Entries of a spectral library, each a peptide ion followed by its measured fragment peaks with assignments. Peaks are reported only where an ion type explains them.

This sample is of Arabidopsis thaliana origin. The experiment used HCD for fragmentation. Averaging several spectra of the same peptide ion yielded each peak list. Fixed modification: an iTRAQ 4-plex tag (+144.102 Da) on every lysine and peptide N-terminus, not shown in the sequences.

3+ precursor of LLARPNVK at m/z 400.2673
145.109 | 100% intact tag
230.199 | 13% a1
258.194 | 21% b1
291.215 | 98% y1
292.680 | 6% y4-NH3 2+
299.712 | 7% b4 2+
301.194 | 16% y4 2+
341.230 | 10% int. LAR
370.730 | 7% y5-NH3 2+
371.278 | 18% b2
390.284 | 36% y2
414.764 | 12% y6 2+
442.314 | 14% b3
471.305 | 33% y7 2+
487.301 | 14% y3-NH3
504.328 | 18% y3
581.389 | 20% b4-NH3
584.350 | 5% y4-NH3
601.379 | 57% y4
740.456 | 6% y5-NH3
828.516 | 5% y6
Est. probability: 0.99

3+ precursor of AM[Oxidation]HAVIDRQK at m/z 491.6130
110.071 | 85% imm H
145.108 | 61% intact tag
188.151 | 21% a1
216.146 | 20% b1
250.624 | 12% b3 2+
279.677 | 12% y3-NH3 2+
288.191 | 49% y3 2+
291.215 | 100% y1
363.178 | 12% b2
402.246 | 41% y5 2+
419.272 | 15% y2
436.240 | 21% b3-CH4SO
470.280 | 48% prec-CH4SO 3+
487.300 | 30% y7 2+
500.243 | 12% b3
507.280 | 26% b4-CH4SO
555.830 | 26% y8 2+
558.348 | 17% y3-NH3
575.374 | 30% y3
606.353 | 11% b5-CH4SO
673.376 | 12% y4-NH3
690.405 | 10% y4
803.489 | 30% y5
902.555 | 37% y6
973.592 | 41% y7
Est. probability: 0.99

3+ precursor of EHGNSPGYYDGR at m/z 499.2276
110.071 | 30% imm H
127.087 | 6% int. PG-CO
136.076 | 63% imm Y
145.109 | 9% intact tag
155.081 | 11% int. PG
158.092 | 16% y1-NH3
172.072 | 3% int. GN
175.119 | 18% y1
195.087 | 7% int. HG
197.103 | 3% b2-H2O 2+
206.109 | 30% b2 2+
215.114 | 11% y2-NH3
232.141 | 100% y2
234.620 | 9% b3 2+
246.157 | 4% a1
274.153 | 9% b1
279.098 | 3% int. YD
291.642 | 25% b4 2+
299.140 | 5% int. NSP
309.131 | 5% int. HGN
318.145 | 5% int. PGY
326.153 | 8% b5-H2O 2+
326.643 | 3% b5-NH3 2+
330.141 | 4% y3-NH3
335.158 | 7% b5 2+
347.168 | 12% y3
411.212 | 12% b2
468.233 | 5% b3
510.231 | 14% y4
582.276 | 9% b4
651.297 | 10% b5-H2O
673.295 | 11% y5
730.316 | 25% y6
827.369 | 9% y7
Est. probability: 0.99

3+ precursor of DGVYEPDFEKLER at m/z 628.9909
102.054 | 12% imm E
136.075 | 100% imm Y
145.107 | 19% intact tag
158.091 | 14% y1-NH3
175.117 | 90% y1
185.090 | 8% int. PD-CO
213.085 | 19% int. PD
260.135 | 22% b1
265.116 | 12% int. YE-CO
293.111 | 9% int. YE
304.159 | 8% y2
317.156 | 28% b2
345.223 | 22% y4 2+
388.229 | 88% a3
402.244 | 9% int. EK
416.223 | 99% b3
483.277 | 64% y6 2+
515.326 | 7% int. EKL
549.315 | 8% int. FEK
551.290 | 15% a4
579.286 | 27% b4
589.315 | 23% y8 2+
689.436 | 14% y4
708.327 | 20% b5
761.389 | 10% int. PDFEK
965.548 | 19% y6
1080.571 | 8% y7
1177.626 | 20% y8
Est. probability: 0.99